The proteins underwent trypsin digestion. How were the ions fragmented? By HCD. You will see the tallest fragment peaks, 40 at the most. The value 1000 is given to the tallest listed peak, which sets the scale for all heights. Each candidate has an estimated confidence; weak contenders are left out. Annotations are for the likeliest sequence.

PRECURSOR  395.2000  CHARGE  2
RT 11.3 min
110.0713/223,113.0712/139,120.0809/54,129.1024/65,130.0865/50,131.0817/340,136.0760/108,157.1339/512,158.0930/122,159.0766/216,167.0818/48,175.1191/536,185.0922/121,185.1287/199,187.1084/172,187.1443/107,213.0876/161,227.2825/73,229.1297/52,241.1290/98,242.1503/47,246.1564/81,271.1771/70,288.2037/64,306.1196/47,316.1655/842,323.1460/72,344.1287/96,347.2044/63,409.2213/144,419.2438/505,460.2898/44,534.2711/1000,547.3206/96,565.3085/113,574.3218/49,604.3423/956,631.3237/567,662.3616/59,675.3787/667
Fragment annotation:
- 175.1191: y1
- 288.2037: y2
- 419.2438: y3
- 534.2711: y4
- 631.3237: y5
- 316.1655: y5++
- 159.0766: b2
- 158.0930: y1-NH3
- 271.1771: y2-NH3
- 131.0817: a2
- 167.0818: internal-SP-H2O
- 185.0922: internal-SP
- 213.0876: internal-PD
- 344.1287: internal-PDM
Candidate sequences:
  ASPDMIR: 99%
Modifications: none; Bonds covered: 5 of 6; Specificity: one end was not made by the enzyme